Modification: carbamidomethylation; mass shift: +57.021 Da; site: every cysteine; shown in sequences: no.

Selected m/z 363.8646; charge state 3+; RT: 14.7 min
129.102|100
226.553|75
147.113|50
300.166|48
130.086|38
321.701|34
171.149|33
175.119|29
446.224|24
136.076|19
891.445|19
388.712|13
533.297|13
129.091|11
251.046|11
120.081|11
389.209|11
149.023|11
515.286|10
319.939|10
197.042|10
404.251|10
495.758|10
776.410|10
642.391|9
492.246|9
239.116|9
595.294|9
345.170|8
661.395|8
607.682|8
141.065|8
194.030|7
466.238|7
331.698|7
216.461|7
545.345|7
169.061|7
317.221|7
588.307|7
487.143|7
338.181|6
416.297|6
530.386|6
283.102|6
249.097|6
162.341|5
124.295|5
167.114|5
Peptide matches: {"VVDDKESGLK": 0.99}
PTMs: none | Calculated mass: 1088.5714 Da | Precursor mass error: +0.6 ppm | Organism: Fervidobacterium pennivorans | Neutral mass: 1088.572 Da | Specificity: one end was not made by the enzyme | Order not shown by the fragments: G8-L9
What each peak is: [(129.102, "y1-18"), (130.086, "y1-17"), (147.113, "y1"), (171.149, "a2"), (317.221, "y3"), (388.712, "y7(2+)"), (404.251, "y4"), (446.224, "y8(2+)"), (495.758, "y9(2+)"), (515.286, "y5-18"), (533.297, "y5"), (661.395, "y6"), (776.410, "y7"), (891.445, "y8")]

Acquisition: Biological source: Fervidobacterium pennivorans DSM 9078. Conditions of this sample: strain: DSM 9078; genome: CP003260. Proteins were proteolysed with trypsin. Source instrument: Orbitrap Exploris 480.